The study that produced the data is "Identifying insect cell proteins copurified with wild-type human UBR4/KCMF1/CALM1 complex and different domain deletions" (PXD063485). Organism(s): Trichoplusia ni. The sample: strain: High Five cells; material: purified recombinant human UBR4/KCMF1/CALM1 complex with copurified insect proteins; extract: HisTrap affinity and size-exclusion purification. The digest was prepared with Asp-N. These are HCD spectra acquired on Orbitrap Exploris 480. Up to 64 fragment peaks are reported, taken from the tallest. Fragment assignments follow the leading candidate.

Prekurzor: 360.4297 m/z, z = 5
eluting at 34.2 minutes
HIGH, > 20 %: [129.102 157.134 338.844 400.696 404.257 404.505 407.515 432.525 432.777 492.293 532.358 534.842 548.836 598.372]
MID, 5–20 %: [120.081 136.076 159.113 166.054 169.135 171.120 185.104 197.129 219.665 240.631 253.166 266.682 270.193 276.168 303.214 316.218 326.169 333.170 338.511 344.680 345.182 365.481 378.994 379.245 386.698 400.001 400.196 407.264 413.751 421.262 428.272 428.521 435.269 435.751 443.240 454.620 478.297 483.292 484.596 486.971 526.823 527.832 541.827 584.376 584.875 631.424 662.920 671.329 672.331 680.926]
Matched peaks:
276.168,y2 +RT
404.257,y3 +K
532.358,y4 +K
266.682,y4 2+
631.424,y5 +V
316.218,y5 2+
421.262,y10 3+
680.926,y11 2+ +V
171.120,b3 2+ +AIR
157.134,a2
136.076,imm. Y
Likeliest peptide: AIRPVYRPTIVKKRT
Estimated probability: 99%
Chemical formula: C82H144N26O19
Error: +1.1 ppm
Share of listed intensity explained: 24%
Cleavages seen: 7 of 14
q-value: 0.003
Taxon: Trichoplusia ni
Termini: one end was not made by the enzyme
Order not shown by the fragments: A1-R3, Y6-I10, R14-T15